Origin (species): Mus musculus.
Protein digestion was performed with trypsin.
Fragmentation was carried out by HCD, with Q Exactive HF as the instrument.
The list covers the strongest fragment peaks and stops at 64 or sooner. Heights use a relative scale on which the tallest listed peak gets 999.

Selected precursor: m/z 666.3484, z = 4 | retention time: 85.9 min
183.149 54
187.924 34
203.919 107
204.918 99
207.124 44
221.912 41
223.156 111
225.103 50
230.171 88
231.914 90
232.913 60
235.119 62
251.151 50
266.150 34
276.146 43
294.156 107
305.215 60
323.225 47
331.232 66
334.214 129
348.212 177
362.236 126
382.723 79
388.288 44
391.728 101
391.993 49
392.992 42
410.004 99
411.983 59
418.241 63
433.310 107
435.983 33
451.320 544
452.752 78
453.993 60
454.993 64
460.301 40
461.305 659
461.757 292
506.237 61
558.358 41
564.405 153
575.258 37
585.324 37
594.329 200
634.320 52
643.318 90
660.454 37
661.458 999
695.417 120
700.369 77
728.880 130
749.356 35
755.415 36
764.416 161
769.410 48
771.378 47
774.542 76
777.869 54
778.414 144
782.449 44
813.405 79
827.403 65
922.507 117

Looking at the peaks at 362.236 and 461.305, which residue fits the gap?
Here the gap is 99.069, a match for valine (V) with its residue mass of 99.068.

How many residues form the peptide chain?
19 residues long.

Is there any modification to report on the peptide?
Yes. To report: a TMTpro tag on the N-terminus, phosphorylation on S7, phosphorylation on S10 and a TMTpro tag on K19.

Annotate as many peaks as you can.
y1 +K(+304.21) = 451.320, y2 +L = 564.405, y3 +P = 661.458, y3(2+) = 331.232, y4 +I = 774.542, b1 +(+304.21)-G = 362.236, b2 +V = 461.305, b3 +P = 558.358, b4 +H = 695.417, b4(2+) = 348.212, b5 +S = 782.449, b5(2+) = 391.728, y11-18(2+) = 764.416, b5-18(2+) = 382.723, b6-18(2+) = 418.241, b7-98 = 922.507, b7-98(2+) = 461.757, b10-98(2+) = 643.318, b12-98(2+) = 749.356, b13-98(2+) = 777.869, b14-98(2+) = 827.403, a2 = 433.310, int. PH-28 = 207.124, int. HI-28 = 223.156, int. PH = 235.119, int. HI = 251.151, int. GVH = 294.156, int. PDGVH = 506.237, whole tag = 305.215

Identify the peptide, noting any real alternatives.
(+304.21)-GVPHSAS(+79.97)PVS(+79.97)PDGVHIPLK(+304.21) (confidence 85%); or (+304.21)-GVPHS(+79.97)ASPVS(+79.97)PDGVHIPLK(+304.21) (confidence 10%)
The fragments leave the site open.

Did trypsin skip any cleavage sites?
No site was missed.

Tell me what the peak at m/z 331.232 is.
The identity of the m/z 331.232 peak is y3(2+): the last 3 residues (PLK), charge 2+.